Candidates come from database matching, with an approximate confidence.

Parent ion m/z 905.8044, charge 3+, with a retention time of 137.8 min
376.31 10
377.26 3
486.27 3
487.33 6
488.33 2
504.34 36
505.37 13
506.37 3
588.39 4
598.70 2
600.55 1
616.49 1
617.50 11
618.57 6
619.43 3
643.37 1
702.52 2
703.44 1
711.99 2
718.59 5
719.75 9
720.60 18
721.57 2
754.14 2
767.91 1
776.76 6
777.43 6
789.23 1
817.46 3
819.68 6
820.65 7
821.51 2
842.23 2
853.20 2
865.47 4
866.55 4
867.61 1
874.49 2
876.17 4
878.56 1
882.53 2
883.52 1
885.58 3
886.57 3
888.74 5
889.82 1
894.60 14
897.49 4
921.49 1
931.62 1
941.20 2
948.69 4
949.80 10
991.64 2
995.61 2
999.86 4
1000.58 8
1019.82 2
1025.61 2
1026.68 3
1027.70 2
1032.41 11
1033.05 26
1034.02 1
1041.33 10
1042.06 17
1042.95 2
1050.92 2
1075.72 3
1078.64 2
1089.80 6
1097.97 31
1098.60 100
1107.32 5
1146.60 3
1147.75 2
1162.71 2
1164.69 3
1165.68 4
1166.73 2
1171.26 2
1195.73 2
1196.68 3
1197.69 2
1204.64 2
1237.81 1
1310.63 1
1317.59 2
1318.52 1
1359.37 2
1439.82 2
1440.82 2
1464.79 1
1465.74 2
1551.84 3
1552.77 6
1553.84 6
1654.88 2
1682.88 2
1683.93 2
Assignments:
376.31 y_1
504.34 y_2
617.50 y_3
718.59 y_4
819.68 y_5
948.69 y_6
817.46 y_12++
588.39 b_4
865.47 b_6
1025.61 b_7
1195.73 b_9
719.75 b_11++
1551.84 b_12
486.27 y_2-H2O
487.33 y_2-NH3
1146.60 y_8-H2O
1041.33 b_17-H2O++
1097.97 b_18-H2O++
377.26 y_1 13C
488.33 y_2-NH3 13C
505.37 y_2 13C
618.57 y_3 13C
Matches:
1. (+229.16)-ASTVNYC(+57.02)GLNEISEETTIQK(+229.16): 0.99
Modifications: a TMT 6/10/11-plex tag on the N-terminus, carbamidomethylation on C7 and a TMT 6/10/11-plex tag on K20
Molecular formula: C110[13C]8H193N27[15N]2O41S
Theoretical neutral mass: 2714.3839 Da
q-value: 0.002
Protein: Centrosomal protein of 44 kDa (CEP44, Q9C0F1)
Protein positions: 349-368
Taxon: Homo sapiens
Residues the ladder does not order: A1-V4, N5-Y6, N10-E11, S13-E14

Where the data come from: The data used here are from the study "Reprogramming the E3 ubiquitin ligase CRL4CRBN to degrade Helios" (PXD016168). The sample comes from Homo sapiens. Proteins were proteolysed with trypsin. Precursors were fragmented using CID; instrument: Orbitrap Fusion Lumos. Low-resolution MS/MS; allow 0.5 m/z on fragment masses.